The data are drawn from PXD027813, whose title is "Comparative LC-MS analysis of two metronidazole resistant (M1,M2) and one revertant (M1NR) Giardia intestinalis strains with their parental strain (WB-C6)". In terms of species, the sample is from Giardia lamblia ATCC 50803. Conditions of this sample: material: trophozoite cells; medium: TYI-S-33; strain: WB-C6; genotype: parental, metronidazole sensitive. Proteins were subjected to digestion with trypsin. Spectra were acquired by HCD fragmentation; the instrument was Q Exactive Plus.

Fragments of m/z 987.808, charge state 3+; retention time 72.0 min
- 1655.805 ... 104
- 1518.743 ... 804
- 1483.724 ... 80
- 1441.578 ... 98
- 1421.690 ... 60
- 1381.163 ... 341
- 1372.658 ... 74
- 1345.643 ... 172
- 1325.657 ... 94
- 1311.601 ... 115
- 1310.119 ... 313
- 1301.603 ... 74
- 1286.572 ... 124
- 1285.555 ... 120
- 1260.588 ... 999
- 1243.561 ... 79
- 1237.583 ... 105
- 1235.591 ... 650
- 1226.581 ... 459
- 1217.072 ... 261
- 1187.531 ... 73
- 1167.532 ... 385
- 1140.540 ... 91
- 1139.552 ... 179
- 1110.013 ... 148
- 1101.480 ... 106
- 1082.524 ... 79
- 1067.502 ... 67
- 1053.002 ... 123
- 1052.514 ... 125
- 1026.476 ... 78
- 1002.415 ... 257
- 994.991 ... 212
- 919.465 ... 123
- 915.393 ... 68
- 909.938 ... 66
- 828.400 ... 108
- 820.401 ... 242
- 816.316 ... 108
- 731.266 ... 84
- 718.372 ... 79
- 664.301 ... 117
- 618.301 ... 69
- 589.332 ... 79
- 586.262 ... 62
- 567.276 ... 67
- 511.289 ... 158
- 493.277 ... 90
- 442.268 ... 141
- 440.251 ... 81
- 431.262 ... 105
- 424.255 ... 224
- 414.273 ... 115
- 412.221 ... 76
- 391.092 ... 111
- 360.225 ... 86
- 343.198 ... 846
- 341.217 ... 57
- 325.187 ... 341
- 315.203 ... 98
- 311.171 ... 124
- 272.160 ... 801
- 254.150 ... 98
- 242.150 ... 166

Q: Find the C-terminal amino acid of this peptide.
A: Lysine, i.e. K.

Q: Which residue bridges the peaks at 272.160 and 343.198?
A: Observed difference: 71.038. Matching residue: alanine (A). Residue mass: 71.037.

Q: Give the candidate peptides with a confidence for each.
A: TVAAVSVDDDGIYHPSVPAGYEESAANVK 0.99

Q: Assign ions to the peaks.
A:
360.23 → y3 +NVK
431.26 → y4 +A
589.33 → y6 +SA
718.37 → y7 +E
1067.50 → y10 +GYE
1235.59 → y12 +PA
618.30 → y12++
1421.69 → y14 +SV
1518.74 → y15 +P
1655.81 → y16 +H
828.40 → y16++
909.94 → y17++ +Y
994.99 → y19++ +GI
1052.51 → y20++ +D
1110.01 → y21++ +D
1167.53 → y22++ +D
1217.07 → y23++ +V
1260.59 → y24++ +S
1310.12 → y25++ +V
1345.64 → y26++ +A
1381.16 → y27++ +A
272.16 → b3 +TVA
343.20 → b4 +A
442.27 → b5 +V
1301.60 → b26++
1372.66 → y27-NH3++
254.15 → b3-H2O
325.19 → b4-H2O
424.26 → b5-H2O
511.29 → b6-H2O
315.20 → a4
414.27 → a5
242.15 → internal VAA
341.22 → internal VAAV

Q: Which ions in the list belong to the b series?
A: b3, b4, b5 and b26.

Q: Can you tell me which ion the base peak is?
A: The ion y24++ gives the peak at m/z 1260.588; it corresponds to the last 24 residues (SVDDDGIYHPSVPAGYEESAANVK), charge 2+.

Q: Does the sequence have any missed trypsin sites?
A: No site was missed.